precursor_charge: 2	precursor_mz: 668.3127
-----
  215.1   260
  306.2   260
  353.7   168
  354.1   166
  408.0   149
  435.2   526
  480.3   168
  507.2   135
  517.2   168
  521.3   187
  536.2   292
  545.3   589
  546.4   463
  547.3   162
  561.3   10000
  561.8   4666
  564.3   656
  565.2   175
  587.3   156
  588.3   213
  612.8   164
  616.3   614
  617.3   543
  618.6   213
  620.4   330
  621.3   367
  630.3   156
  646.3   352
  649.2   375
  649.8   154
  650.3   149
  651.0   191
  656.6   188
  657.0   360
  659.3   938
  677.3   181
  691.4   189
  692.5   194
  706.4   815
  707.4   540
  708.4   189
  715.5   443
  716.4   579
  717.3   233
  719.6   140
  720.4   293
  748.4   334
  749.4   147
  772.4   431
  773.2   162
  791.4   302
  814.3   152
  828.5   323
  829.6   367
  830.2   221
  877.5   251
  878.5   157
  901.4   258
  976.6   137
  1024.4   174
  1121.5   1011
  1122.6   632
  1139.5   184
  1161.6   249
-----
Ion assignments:
b2 215.1
y2 306.2
y3 435.2
y9++ 561.3
y4 564.3
y4 isotope 565.2
b5 588.3
y6 748.4
y6 isotope 749.4
b7 772.4
y7 877.5
y7 isotope 878.5
b8 901.4
y9 1121.5
y9 isotope 1122.6
b10 1161.6
Suggested sequence: DVPFEAIEEMR [firm]
Molecular formula: C58H90N14O20S; Precursor error: -5.1 ppm; Matched intensity: 46%; Bonds covered: 7 of 10; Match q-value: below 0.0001; From protein: GMP synthase (glutamine-hydrolyzing) (AB1Y20_015464, A0AB34K0I9); Protein's organism: Prymnesium parvum; Observed mass: 1334.611 Da; Order taken from the database: D1-V2, P3-F4, A6-I7

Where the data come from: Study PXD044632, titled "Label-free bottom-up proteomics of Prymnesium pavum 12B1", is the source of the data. The sample under study is from Prymnesium parvum. The sample: strain: 12B1; material: lyophilized cell pellet; extract: tryptic peptides (urea/SDS lysate). For digestion, trypsin was used. MS/MS on Orbitrap Fusion, fragmentation by CID. Low-resolution MS/MS; allow 0.5 m/z on fragment masses.